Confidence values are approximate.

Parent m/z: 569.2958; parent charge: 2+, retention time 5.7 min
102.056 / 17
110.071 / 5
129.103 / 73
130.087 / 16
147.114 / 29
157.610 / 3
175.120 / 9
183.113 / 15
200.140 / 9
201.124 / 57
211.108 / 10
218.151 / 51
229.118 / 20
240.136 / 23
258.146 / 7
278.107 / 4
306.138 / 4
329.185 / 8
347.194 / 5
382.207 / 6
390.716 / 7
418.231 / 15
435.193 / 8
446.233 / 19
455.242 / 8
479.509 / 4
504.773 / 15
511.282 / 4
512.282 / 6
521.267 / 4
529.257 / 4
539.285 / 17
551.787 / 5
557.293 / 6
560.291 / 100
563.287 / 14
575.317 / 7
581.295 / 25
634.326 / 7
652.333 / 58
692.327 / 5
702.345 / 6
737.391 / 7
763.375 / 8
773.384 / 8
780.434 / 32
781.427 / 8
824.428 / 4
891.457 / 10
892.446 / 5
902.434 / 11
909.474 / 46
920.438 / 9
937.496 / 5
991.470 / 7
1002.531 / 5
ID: EVEKAYAEAK - 0.99
Mods: none
Elemental formula: C50H80N12O18
Theoretical neutral mass: 1136.5714 Da
Error: +5.0 ppm
Backbone bonds with an ion: 9 of 9
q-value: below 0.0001
From protein: Tryptophan synthase beta chain (trpB, A0A8S0VXM0)
Protein positions: 70-79
Residues whose order the peaks leave open: none
Annotated peaks:
560.291	p-H2O^2
129.103	y1-H2O
652.333	y6
201.124	a2
218.151	y2
909.474	y8
780.434	y7
147.114	y1
581.295	y5
240.136	internal EK-H2O
229.118	b2
446.233	y8-H2O^2
539.285	b5-H2O
102.056	a1
130.087	y1-NH3
504.773	y9^2
418.231	y4
563.287	y5-H2O
902.434	b8-H2O
211.108	b2-H2O
891.457	y8-H2O
920.438	b8
200.140	y2-H2O
329.185	y3-H2O
773.384	b7-H2O
455.242	y8^2
634.326	y6-H2O
390.716	y7^2
258.146	internal EK
991.470	b9
557.293	b5
382.207	y7-NH3^2
702.345	b6-H2O
347.194	y3
892.446	y8-NH3

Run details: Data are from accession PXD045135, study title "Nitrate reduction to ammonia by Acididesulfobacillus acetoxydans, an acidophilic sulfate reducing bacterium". The analysed material came from Acididesulfobacillus acetoxydans. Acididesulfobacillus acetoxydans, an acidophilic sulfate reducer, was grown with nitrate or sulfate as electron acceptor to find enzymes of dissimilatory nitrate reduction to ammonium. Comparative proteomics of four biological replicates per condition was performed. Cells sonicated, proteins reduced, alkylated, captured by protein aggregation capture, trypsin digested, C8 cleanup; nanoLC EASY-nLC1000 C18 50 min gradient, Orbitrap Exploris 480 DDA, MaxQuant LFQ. The sample: strain: DSM 29876; material: cells; medium: anoxic basal medium with glycerol and yeast extract; time: mid-exponential phase; treatment: nitrate as electron acceptor (20 mM nitrate). The digest was prepared with trypsin. Mass spectrometer Orbitrap Exploris 480, fragmentation HCD.